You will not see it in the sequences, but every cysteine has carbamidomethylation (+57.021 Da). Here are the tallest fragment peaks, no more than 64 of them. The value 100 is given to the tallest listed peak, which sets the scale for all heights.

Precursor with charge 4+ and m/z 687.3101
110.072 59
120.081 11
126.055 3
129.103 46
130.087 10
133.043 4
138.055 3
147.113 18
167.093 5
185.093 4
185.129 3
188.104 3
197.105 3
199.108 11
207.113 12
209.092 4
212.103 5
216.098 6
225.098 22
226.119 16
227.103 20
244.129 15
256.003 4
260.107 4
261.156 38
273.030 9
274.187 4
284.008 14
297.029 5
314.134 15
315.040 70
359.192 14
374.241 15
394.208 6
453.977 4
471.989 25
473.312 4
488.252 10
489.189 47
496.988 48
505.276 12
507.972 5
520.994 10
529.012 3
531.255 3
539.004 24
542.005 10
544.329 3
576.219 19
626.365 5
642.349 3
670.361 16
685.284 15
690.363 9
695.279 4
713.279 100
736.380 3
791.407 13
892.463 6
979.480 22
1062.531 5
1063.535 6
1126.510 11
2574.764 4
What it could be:
1. RCGDSHPESPVGFGHM[+15.9949]STTGCVLNK 99%
Modified residues: oxidation on M16
Molecular formula: C112H176N36O39S3
Bond coverage: 12 of 24
Organism: Homo sapiens
Observed mass: 2745.211 Da
Residues whose order the peaks leave open: R1-D4, P7-H15, G20-C21
Peaks accounted for: y1 (147.113), y2 (261.156), y3 (374.241), y4 (473.312), y6 (690.363), y7 (791.407), y8 (892.463), y9 (979.480), y10 (1126.510), b4 (489.189), b5 (576.219), b6 (713.279), y1-H2O (129.103), y1-NH3 (130.087), y2-NH3 (244.129), y10-CH4SO (1062.531), a6 (685.284), internal-SP (185.093), internal-SH-CO (197.105), internal-PE-CO (199.108), internal-PE-H2O (209.092), internal-SH (225.098), internal-PE (227.103), internal-CV (260.107), internal-PES (314.134), Imm-H (110.072), Imm-F (120.081), Imm-C(cam) (133.043), y10-CH4SO M+1 (1063.535)

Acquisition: The sample derives from Homo sapiens. Sample details: strain: HEK293T; material: cells; method: Q Exactive, data-dependent MS/MS. Proteins were subjected to digestion with trypsin. Peptide fragmentation: HCD.